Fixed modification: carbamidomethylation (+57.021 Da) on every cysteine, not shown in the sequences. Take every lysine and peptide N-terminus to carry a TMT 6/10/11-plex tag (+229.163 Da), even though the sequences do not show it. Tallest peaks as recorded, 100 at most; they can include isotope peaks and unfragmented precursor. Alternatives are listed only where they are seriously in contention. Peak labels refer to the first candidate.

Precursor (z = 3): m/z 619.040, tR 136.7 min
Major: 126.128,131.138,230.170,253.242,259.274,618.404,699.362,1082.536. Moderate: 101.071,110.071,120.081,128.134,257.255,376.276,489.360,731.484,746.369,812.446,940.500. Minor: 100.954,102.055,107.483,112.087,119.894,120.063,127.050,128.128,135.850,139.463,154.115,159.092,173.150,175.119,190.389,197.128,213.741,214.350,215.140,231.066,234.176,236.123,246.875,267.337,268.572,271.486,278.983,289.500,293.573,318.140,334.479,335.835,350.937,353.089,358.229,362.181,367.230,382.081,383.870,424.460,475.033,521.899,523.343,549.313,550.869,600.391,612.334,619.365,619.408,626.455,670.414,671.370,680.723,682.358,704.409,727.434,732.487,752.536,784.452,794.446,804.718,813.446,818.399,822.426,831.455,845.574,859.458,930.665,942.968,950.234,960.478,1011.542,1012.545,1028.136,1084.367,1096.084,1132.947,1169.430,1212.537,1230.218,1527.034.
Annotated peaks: y1 376.276 | y2 489.360 | y4 731.484 | b1 367.230 | b4 612.334 | b5 699.362 | b6 812.446 | b7 940.500 | b8 1011.542 | y3-H2O 600.391 | a5 671.370 | a6 784.452 | Imm-Q 101.071 | Imm-E 102.055 | Imm-H 110.071 | whole tag 230.170 | tag reporter 126.128 | tag reporter 128.128 | tag reporter 128.134 | tag reporter 131.138 | y4 iso1 732.487 | b6 iso1 813.446 | b8 iso1 1012.545
Putative peptide: HTSGSLQAILELK - secure
PTMs: only the fixed ones | Elemental formula: C77[13C]8H145N19[15N]2O24 | Matched intensity: 41% | Residues the ladder does not order: T2-G4, L10-E11

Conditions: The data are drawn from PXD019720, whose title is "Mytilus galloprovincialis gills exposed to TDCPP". The sample derives from Mytilus galloprovincialis. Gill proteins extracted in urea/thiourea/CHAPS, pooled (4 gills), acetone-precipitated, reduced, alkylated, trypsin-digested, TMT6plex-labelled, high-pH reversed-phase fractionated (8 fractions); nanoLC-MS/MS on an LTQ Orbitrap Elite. Experimental condition: run type: fraction series; material: gills; mixed conditions: control, solvent control (acetone) and TDCPP 10 µg/L at 7 and 28 days; extract: high pH reversed-phase peptide fraction; fraction: fraction 6. The sample was digested using trypsin. Which instrument? LTQ Orbitrap Elite.